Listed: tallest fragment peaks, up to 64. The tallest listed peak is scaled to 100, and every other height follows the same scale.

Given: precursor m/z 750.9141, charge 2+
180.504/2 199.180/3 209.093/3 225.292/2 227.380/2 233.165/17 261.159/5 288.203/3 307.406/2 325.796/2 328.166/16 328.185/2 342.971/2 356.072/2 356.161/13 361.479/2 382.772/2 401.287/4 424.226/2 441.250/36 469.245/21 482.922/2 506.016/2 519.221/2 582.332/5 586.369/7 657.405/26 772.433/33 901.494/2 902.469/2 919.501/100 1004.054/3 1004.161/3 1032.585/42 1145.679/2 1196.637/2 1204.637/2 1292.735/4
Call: [-18.0106]-EPFLLFDANAILR
Match probability: 75%
Also possible: n/a
What each peak is: b2 at 209.093 | int. FL-CO at 233.165 | int. FL at 261.159 | y2 at 288.203 | a3 at 328.166 | b3 at 356.161 | y3 at 401.287 | a4 at 441.250 | b4 at 469.245 | b5 at 582.332 | y5 at 586.369 | y6 at 657.405 | y7 at 772.433 | y8-H2O at 901.494 | y8-NH3 at 902.469 | y8 at 919.501 | y9 at 1032.585 | y10 at 1145.679 | y11 at 1292.735

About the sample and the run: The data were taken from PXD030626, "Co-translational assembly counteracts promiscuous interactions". Sample source (organism): Saccharomyces cerevisiae. Sample conditions: material: affinity pull-down eluate. Protease for the digest: trypsin. The mass spectrometer was Orbitrap Fusion Lumos. Note that fragments of known charge are reported as if singly charged.